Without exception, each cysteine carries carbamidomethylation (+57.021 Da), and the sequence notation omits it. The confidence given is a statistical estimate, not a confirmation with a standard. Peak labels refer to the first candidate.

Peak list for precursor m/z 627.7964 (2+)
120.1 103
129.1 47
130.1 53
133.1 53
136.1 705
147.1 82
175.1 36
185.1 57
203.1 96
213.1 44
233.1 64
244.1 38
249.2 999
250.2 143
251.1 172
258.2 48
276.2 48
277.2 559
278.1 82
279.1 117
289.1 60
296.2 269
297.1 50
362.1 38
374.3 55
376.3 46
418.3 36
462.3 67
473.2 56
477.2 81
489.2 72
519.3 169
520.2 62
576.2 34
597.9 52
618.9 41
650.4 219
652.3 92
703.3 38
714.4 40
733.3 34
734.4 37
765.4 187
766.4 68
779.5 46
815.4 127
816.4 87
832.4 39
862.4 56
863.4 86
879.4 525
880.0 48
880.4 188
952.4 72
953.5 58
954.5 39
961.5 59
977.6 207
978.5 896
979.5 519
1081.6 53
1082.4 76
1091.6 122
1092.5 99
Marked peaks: [(147.1, "y1"), (276.2, "y2"), (519.3, "y4"), (650.4, "y5"), (765.4, "y6"), (879.4, "y7"), (978.5, "y8"), (1091.6, "y9"), (277.2, "b2"), (376.3, "b3"), (129.1, "y1-H2O"), (130.1, "y1-NH3"), (258.2, "y2-H2O"), (862.4, "y7-NH3"), (249.2, "a2"), (618.9, "prec-H2O^2+"), (520.2, "y4 isotope"), (766.4, "y6 isotope"), (1092.5, "y9 isotope")]
Candidate: YLVNDMGWEK
Assignment confidence: high
Runners-up: none in contention
Modifications: none
Error: +2.5 ppm
Explained intensity: 49%
Species: Nitrosopumilus maritimus
Observed mass: 1253.578 Da

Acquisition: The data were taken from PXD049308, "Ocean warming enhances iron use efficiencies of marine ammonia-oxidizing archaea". Origin (species): Nitrosopumilus maritimus SCM1. Sample details: strain: SCM1; material: whole cells; medium: trace metal clean medium with 1 mM ammonia. Proteins were proteolysed with trypsin. MS used: Orbitrap Fusion. Low-resolution MS/MS; allow 0.5 m/z on fragment masses.